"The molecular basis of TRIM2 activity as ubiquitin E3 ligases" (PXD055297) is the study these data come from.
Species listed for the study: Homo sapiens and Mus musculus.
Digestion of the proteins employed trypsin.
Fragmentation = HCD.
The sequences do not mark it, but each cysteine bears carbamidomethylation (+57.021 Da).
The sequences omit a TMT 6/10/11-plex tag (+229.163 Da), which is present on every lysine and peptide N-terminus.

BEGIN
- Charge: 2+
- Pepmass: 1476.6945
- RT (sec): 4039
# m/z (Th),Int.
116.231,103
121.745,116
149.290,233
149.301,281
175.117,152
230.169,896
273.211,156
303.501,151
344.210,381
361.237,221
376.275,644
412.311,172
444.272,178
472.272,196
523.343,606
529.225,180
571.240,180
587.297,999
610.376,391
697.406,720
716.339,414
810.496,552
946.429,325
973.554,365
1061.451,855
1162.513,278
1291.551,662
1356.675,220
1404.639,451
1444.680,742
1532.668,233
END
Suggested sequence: NQDETEDTELQGM(ox)NEYLSSFK 99%
PTMs: oxidation on M13 | Chemical formula: C119[13C]8H196N28[15N]2O48S | Monoisotopic mass: 2951.3748 Da | Error: -0.1 ppm | Bond coverage: 15 of 20 | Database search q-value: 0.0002 | Measured neutral mass: 2951.374 Da
Peak labels: 376.275 y1; 523.343 y2; 610.376 y3; 697.406 y4; 810.496 y5; 973.554 y6; 344.210 b1; 472.272 b2; 587.297 b3; 716.339 b4; 946.429 b6; 1061.451 b7; 1162.513 b8; 1291.551 b9; 1404.639 b10; 444.272 a2; 230.169 tag ion